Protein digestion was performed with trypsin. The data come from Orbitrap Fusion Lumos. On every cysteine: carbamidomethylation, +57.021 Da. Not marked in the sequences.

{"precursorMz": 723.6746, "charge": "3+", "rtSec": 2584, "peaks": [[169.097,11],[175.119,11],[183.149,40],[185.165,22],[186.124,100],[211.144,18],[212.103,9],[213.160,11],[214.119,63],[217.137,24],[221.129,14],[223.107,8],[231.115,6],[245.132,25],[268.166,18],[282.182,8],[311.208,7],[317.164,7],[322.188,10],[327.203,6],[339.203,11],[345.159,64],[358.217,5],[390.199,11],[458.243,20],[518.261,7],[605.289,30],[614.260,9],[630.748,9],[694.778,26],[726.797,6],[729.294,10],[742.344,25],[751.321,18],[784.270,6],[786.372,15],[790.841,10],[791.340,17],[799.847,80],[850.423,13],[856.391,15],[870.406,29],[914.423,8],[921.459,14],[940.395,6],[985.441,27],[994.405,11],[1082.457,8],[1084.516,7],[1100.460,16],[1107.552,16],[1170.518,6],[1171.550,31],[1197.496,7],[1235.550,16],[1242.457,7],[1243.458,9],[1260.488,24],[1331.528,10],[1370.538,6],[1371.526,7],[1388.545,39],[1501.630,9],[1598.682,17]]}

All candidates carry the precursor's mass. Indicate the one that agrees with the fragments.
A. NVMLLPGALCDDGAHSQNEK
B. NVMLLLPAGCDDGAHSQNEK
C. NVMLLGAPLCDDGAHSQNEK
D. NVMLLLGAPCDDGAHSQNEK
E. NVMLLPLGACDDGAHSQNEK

E
b and y ions matched: 17 for A, 17 for B, 15 for C, 15 for D and 20 for E.

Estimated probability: 0.99
Ion assignments: int LP-CO at 183.149, a2 at 186.124, int LP at 211.144, b2 at 214.119, int ML-CO at 217.137, int VM at 231.115, int ML at 245.132, int PLG at 268.166, a3 at 317.164, int PLGA at 339.203, b3 at 345.159, int MLL at 358.217, y3 at 390.199, b4 at 458.243, y4 at 518.261, y5 at 605.289, int PLGACD at 614.260, y11^2 at 630.748, y13^2 at 694.778, y6 at 742.344, y14^2 at 751.321, y15-H2O^2 at 790.841, y15-NH3^2 at 791.340, y15^2 at 799.847, y16^2 at 856.391, y8 at 870.406, y9 at 985.441, y10-H2O at 1082.457, y10 at 1100.460, y11-NH3 at 1243.458, y11 at 1260.488, y12 at 1331.528, y13-H2O at 1370.538, y13-NH3 at 1371.526, y13 at 1388.545, y14 at 1501.630, y15 at 1598.682